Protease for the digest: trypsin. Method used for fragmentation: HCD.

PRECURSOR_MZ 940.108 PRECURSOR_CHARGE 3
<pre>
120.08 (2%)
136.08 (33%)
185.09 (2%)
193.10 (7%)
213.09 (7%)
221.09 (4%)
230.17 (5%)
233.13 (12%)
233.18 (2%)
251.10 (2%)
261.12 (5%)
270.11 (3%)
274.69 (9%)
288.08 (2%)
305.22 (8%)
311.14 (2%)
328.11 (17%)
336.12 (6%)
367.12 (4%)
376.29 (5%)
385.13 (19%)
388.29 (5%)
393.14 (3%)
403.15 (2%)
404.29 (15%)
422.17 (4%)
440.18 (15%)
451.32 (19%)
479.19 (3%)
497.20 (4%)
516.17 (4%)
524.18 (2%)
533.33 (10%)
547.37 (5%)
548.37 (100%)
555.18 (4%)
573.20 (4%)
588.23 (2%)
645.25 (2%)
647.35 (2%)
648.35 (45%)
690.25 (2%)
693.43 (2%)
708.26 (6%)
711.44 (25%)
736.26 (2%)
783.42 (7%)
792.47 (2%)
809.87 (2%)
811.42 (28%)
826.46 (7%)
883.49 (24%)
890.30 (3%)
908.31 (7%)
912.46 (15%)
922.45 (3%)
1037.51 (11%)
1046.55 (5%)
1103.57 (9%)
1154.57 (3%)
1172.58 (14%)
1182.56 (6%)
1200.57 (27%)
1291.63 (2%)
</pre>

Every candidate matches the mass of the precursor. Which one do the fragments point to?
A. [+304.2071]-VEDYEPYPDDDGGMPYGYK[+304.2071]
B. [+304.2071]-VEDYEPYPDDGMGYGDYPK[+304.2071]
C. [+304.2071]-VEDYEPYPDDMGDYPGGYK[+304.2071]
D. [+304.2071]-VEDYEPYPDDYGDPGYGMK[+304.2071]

B = [+304.2071]-VEDYEPYPDDGMGYGDYPK[+304.2071].

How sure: 99%
Fragment annotation: 136.08: Y immonium | 185.09: int(PD-CO) | 193.10: int(GY-CO) | 213.09: int(PD) | 221.09: int(GY) | 233.13: int(PY-CO) | 261.12: int(PY) | 274.69: y2^2 | 288.08: int(DDG) | 305.22: tag ion | 328.11: int(PDD) | 336.12: int(YGD) | 376.29: a1 | 385.13: int(PDDG) | 393.14: int(GYGD) | 404.29: b1 | 451.32: y1 | 516.17: int(PDDGM) | 533.33: b2 | 548.37: y2 | 573.20: int(PDDGMG) | 588.23: int(PYPDD) | 645.25: int(PYPDDG) | 648.35: b3 | 693.43: y3-H2O | 711.44: y3 | 783.42: a4 | 809.87: y12^2 | 811.42: b4 | 826.46: y4 | 883.49: y5 | 922.45: b5-H2O | 1037.51: b6 | 1046.55: y6 | 1103.57: y7 | 1172.58: a7 | 1182.56: b7-H2O | 1200.57: b7 | 1291.63: y9